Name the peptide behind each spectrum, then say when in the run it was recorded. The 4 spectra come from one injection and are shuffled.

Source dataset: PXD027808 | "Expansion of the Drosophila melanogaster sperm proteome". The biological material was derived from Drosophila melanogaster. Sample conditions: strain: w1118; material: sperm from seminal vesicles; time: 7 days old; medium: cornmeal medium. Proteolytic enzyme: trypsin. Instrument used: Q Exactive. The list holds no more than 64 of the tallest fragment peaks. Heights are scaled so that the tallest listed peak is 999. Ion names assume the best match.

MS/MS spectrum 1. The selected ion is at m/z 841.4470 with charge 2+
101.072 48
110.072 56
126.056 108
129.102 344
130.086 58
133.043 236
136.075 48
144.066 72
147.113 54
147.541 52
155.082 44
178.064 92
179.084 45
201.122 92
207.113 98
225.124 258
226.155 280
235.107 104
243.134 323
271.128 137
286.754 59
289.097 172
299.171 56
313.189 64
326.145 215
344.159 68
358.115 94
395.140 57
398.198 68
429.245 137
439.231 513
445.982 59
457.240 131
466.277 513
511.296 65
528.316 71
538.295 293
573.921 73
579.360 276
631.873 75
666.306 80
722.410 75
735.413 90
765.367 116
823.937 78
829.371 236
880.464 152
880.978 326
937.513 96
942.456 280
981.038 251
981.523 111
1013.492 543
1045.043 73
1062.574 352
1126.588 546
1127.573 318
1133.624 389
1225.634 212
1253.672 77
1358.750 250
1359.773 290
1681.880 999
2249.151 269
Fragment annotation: 129.102 -> y1-H2O, 130.086 -> y1-NH3, 136.075 -> Imm-Y, 147.113 -> y1, 299.171 -> int(GGAL), 326.145 -> b5-H2O, 344.159 -> b5, 429.245 -> a6, 439.231 -> b6-H2O, 457.240 -> b6, 538.295 -> b7-H2O, 666.306 -> y5, 722.410 -> b9-H2O, 829.371 -> y6, 942.456 -> y7, 1013.492 -> y8, 1062.574 -> y9-CH4SO, 1126.588 -> y9, 1225.634 -> y10, 1681.880 -> parent
Proposed peptide: GTGGALVLALYDEM[Oxidation]KK, 0.99
Retention time: 67.4 min

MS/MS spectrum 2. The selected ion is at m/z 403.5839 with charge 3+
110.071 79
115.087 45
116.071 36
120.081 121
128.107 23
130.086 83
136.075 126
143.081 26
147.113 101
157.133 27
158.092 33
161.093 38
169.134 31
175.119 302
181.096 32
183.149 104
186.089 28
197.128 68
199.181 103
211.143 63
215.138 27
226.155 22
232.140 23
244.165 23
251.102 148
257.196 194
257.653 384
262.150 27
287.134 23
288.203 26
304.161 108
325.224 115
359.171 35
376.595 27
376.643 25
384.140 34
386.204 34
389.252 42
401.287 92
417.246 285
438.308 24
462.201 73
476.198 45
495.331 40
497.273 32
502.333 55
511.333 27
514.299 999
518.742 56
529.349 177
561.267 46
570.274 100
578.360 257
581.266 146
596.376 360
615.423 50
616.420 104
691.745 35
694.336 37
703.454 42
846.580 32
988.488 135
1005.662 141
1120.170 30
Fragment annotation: 158.092 -> y1-NH3, 169.134 -> int(PV-CO), 175.119 -> y1, 197.128 -> int(PV), 211.143 -> b4-NH3^2, 226.155 -> b2, 257.653 -> y4^2, 287.134 -> y2-NH3, 304.161 -> y2, 325.224 -> b3, 417.246 -> y3, 438.308 -> b4, 495.331 -> b5, 497.273 -> y4-NH3, 514.299 -> y4, 596.376 -> b6
Proposed peptide: KPVIGTVPLER, 0.99
Retention time: 52.6 min

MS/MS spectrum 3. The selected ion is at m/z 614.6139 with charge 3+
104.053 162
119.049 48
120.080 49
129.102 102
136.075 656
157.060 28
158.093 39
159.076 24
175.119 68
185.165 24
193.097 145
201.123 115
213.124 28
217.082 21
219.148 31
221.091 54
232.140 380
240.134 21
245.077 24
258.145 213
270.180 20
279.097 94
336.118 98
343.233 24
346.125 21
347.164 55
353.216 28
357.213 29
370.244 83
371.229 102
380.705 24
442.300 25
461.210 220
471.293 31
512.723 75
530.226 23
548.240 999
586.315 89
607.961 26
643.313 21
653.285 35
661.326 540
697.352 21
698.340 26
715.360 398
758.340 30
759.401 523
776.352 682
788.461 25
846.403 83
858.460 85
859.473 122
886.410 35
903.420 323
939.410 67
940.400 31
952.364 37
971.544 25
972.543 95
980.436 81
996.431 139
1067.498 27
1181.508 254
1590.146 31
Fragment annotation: 104.053 -> Imm-M, 120.080 -> b2-H2O^2, 136.075 -> Imm-Y, 158.093 -> y1-NH3, 175.119 -> y1, 193.097 -> int(GY-CO), 201.123 -> int(LS), 217.082 -> int(TD), 221.091 -> int(GY), 232.140 -> y2, 240.134 -> b2-NH3, 245.077 -> int(DE), 279.097 -> int(YD), 336.118 -> int(GYD), 346.125 -> int(TDE), 347.164 -> y3, 353.216 -> b3-NH3, 370.244 -> b3, 461.210 -> y4, 471.293 -> b4, 530.226 -> y5-H2O, 548.240 -> y5, 586.315 -> b5, 643.313 -> y6-H2O, 661.326 -> y6, 697.352 -> b6-H2O, 698.340 -> b6-NH3, 715.360 -> b6, 758.340 -> y7-H2O, 776.352 -> y7, 846.403 -> b7, 903.420 -> b8, 939.410 -> y8, 996.431 -> y9, 1181.508 -> b10
Proposed peptide: KQITDEMGYDLSNDGR, 0.99
Probable second peptide in the scan: TGVIVPTVDTAR (2+, m/z 614.85): 159.076 -> b2, 258.145 -> b3, 371.229 -> b4, 759.401 -> y7, 858.460 -> y8, 971.544 -> y9
Retention time: 53.0 min

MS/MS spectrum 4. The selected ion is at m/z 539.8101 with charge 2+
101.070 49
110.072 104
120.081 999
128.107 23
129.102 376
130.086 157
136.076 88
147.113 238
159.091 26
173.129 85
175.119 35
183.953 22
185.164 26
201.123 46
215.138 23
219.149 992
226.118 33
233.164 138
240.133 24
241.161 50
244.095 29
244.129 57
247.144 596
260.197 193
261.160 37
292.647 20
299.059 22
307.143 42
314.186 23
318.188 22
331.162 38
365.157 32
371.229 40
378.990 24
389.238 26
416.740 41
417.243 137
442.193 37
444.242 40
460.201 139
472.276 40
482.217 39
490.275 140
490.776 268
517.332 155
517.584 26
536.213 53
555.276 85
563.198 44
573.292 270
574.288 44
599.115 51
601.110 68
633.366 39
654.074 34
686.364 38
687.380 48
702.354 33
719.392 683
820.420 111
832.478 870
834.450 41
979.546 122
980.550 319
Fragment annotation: 120.081 -> Imm-F, 129.102 -> y1-H2O, 130.086 -> y1-NH3, 147.113 -> y1, 173.129 -> int(LS-CO), 201.123 -> int(LS), 219.149 -> a2, 233.164 -> int(FL-CO), 244.129 -> int(DK), 247.144 -> b2, 260.197 -> y2, 261.160 -> int(FL), 331.162 -> int(SDK), 371.229 -> y3-H2O, 389.238 -> y3, 416.740 -> y7^2, 444.242 -> int(LSDK), 460.201 -> int(SDKE), 490.275 -> y8^2, 517.332 -> y4, 719.392 -> y6, 832.478 -> y7, 979.546 -> y8
Proposed peptide: VFLSDKEIK, 0.99
Retention time: 45.4 min